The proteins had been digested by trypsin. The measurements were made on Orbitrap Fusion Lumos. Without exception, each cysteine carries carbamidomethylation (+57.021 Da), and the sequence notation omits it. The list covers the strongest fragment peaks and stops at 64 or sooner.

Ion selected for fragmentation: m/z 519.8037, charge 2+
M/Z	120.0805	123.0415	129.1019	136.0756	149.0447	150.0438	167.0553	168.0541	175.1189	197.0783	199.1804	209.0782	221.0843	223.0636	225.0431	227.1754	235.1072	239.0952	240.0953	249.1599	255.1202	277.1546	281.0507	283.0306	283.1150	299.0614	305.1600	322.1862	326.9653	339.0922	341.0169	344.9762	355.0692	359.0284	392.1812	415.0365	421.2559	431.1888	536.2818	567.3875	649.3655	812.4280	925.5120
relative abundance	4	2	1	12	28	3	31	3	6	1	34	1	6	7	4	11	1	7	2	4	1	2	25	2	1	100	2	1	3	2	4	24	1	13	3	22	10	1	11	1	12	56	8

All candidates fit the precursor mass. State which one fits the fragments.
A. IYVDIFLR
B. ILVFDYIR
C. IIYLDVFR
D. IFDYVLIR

Result: C, IIYLDVFR.

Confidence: 99%
Labelled peaks: 120.0805 Imm-F | 136.0756 Imm-Y | 175.1189 y1 | 199.1804 a2 | 227.1754 b2 | 305.1600 y2-NH3 | 322.1862 y2 | 392.1812 int(YLD) | 421.2559 y3 | 536.2818 y4 | 649.3655 y5 | 812.4280 y6 | 925.5120 y7